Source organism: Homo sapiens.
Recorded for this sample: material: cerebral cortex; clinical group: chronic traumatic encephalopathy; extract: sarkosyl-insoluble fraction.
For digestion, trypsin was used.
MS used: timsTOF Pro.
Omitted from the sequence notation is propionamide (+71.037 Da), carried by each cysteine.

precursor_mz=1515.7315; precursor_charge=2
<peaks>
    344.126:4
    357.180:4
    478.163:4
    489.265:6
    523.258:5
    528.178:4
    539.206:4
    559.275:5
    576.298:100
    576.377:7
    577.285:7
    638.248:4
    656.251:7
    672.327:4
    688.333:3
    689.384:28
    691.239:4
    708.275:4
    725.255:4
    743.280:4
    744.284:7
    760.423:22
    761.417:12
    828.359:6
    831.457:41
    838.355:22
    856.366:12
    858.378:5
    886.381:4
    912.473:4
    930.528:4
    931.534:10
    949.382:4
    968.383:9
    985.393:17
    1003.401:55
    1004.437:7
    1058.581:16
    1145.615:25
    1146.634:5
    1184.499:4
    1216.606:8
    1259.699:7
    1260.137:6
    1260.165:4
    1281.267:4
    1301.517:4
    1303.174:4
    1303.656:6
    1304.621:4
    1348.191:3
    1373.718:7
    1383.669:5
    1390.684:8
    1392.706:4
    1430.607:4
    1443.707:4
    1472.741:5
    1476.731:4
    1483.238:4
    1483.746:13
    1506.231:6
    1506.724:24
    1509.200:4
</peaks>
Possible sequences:
1. SYSSSSGSLM[+15.9949]PSLEN[+0.9840]LDLSQVAAISNDLK (prob. 70%)
Observed mass: 3029.448 Da
Marked peaks: 489.27 -> y4; 576.30 -> y5; 689.38 -> y6; 760.42 -> y7; 831.46 -> y8; 930.53 -> y9; 1058.58 -> y10; 1145.62 -> y11; 1373.72 -> y13; 1216.61 -> y23++; 1260.14 -> y24++; 1303.66 -> y25++; 1390.68 -> y27++; 656.25 -> b7; 743.28 -> b8; 856.37 -> b9; 1003.40 -> b10; 559.28 -> y5-NH3; 638.25 -> b7-H2O; 838.36 -> b9-H2O; 985.39 -> b10-H2O; 1506.72 -> parent-H2O++